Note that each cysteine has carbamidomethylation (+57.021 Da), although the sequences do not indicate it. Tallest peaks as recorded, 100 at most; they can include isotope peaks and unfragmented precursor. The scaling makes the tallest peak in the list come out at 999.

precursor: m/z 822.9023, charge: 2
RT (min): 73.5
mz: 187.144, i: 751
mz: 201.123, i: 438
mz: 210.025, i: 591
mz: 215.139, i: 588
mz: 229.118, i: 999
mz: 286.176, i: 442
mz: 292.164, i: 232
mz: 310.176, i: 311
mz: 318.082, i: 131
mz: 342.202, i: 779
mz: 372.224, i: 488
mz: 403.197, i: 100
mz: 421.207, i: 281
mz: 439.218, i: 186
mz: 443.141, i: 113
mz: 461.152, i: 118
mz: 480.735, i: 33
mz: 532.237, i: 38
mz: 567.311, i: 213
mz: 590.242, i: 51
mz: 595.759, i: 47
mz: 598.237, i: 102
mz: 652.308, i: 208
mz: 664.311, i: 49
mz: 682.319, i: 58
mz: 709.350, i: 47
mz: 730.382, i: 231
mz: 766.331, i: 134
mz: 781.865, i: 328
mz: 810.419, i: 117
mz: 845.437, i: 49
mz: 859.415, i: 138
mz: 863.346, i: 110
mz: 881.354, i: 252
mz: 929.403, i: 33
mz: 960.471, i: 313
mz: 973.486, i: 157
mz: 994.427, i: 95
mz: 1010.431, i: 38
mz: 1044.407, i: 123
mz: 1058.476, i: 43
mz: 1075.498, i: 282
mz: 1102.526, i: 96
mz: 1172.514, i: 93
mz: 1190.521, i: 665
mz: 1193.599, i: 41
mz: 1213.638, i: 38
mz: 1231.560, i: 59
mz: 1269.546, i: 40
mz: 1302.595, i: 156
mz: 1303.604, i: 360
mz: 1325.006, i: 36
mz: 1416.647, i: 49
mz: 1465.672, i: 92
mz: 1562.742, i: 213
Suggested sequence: IDLLDDTEYKEYK (confident, 99%)
Modified residues: none
Bond coverage: 10 of 12
Termini: one end was not made by the enzyme
Residues whose order the peaks leave open: I1-D2, Y12-K13
Explained peaks: 310.176 (y2) | 439.218 (y3) | 567.311 (y4) | 730.382 (y5) | 859.415 (y6) | 960.471 (y7) | 480.735 (y7++) | 1075.498 (y8) | 1190.521 (y9) | 595.759 (y9++) | 1303.604 (y10) | 652.308 (y10++) | 229.118 (b2) | 342.202 (b3) | 292.164 (y2-H2O) | 421.207 (y3-H2O) | 1058.476 (y8-NH3) | 1172.514 (y9-H2O) | 201.123 (a2) | 461.152 (DDTE internal)

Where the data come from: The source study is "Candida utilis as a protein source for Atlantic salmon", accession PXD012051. Sample from Salmo salar. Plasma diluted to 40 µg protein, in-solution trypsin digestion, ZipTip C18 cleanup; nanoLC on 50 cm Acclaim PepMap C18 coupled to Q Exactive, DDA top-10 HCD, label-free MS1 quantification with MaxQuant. Proteins were digested with trypsin. Acquired on Q Exactive.